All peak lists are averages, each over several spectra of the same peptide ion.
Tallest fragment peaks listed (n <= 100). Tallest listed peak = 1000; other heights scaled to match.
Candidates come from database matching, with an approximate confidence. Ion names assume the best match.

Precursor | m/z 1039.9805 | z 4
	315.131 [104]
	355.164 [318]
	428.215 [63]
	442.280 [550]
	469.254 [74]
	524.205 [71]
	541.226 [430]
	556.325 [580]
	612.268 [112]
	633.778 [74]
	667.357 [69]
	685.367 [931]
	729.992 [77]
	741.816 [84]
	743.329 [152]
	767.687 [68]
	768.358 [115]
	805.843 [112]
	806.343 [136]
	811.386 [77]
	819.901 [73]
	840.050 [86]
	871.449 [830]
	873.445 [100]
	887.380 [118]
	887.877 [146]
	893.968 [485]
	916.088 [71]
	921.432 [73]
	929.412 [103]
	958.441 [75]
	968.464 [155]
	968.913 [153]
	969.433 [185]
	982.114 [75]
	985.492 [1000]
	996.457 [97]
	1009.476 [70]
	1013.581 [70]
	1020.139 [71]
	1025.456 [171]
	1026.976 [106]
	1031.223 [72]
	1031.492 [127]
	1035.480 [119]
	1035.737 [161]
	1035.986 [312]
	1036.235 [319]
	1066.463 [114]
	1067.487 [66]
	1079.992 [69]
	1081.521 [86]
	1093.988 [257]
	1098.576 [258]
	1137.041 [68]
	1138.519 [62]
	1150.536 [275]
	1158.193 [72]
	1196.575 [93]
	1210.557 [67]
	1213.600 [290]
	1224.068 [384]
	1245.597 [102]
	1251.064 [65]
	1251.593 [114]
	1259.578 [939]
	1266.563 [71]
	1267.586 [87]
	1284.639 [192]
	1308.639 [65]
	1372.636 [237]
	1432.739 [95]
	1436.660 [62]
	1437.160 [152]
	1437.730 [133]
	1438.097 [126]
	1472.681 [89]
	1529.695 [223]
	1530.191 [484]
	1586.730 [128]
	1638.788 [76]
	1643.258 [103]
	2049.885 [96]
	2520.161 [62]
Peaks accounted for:
442.280	y4
469.254	internal-HLFA
556.325	y5
633.778	b11++
667.357	y6-H2O
685.367	y6
741.816	b13++
743.329	b7
805.843	b14++
806.343	b14++ iso1
811.386	y14-H2O++
840.050	b21+++
871.449	y7
887.380	b15++
887.877	b15++ iso1
929.412	b8
958.441	b24+++
968.464	y8-NH3
968.913	b16++
982.114	b25+++
985.492	y8
1025.456	b17++
1035.480	p-H2O++++
1035.737	p-NH3++++
1035.986	p-NH3++++ iso1
1036.235	p-NH3++++ iso2
1066.463	b9
1093.988	b18++
1098.576	y9
1150.536	b19++
1158.193	b29+++
1196.575	y10-NH3
1213.600	y10
1224.068	b20++
1251.064	b21-NH3++
1259.578	b21++
1266.563	b11
1267.586	b11 iso1
1284.639	y11
1372.636	b23++
1437.160	b24++
1472.681	b25++
1530.191	b26++
1586.730	b27++
2049.885	b17
Shortlist:
1. FGGSAWHWHAESEQYYLHLFAPEQ(+0.98)ADLNWENPAVR (confident)
Mods: deamidation on Q24
Formula: C193H258N50O55
Explained intensity: 71%
Order not fixed by the main ion series: F1-H7, A10-E11, S12-E13, P22-E23, P32-R35

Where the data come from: The sample was prepared from Escherichia coli. Ion dissociation was performed by HCD.